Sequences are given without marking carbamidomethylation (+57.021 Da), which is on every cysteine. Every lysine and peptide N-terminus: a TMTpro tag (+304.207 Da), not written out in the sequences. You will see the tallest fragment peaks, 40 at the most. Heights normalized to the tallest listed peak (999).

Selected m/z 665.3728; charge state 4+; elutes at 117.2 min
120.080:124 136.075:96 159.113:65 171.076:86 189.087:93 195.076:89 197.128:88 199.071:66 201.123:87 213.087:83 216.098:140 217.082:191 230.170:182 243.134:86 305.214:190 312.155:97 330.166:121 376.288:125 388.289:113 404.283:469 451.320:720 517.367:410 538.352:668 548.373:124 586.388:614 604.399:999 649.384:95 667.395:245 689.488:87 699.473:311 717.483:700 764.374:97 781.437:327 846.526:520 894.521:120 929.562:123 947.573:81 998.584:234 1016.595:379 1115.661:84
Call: VLSLETSVSELSSQLNESK
Estimated confidence: firm
Mods: only the fixed ones; Calculated mass: 2657.4620 Da; Matched intensity: 86%; Bond coverage: 11 of 18; Stretches of unproven order: S7-Q14
Marked peaks: 604.399 -> b3, 451.320 -> y1, 717.483 -> b4, 538.352 -> y2, 586.388 -> b3-H2O, 846.526 -> b5, 404.283 -> b1, 517.367 -> b2, 1016.595 -> b7-H2O, 781.437 -> y4, 699.473 -> b4-H2O, 667.395 -> y3, 217.082 -> int. SE, 305.214 -> whole tag, 216.098 -> int. SQ, 376.288 -> a1, 929.562 -> b6-H2O, 330.166 -> int. SLE, 894.521 -> y5, 312.155 -> int. SLE-H2O, 649.384 -> y3-H2O, 189.087 -> int. TS, 201.123 -> int. LS, 689.488 -> a4, 243.134 -> int. LE, 171.076 -> int. TS-H2O, 1115.661 -> b8-H2O, 947.573 -> b6, 199.071 -> int. SE-H2O

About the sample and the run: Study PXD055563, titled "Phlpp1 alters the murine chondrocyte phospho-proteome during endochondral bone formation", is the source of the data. This one is from Mus musculus. Sample details: material: chondrocytes; extract: total protein (unenriched); fraction: 08. Proteolysis: trypsin. Source instrument: Orbitrap Fusion Lumos.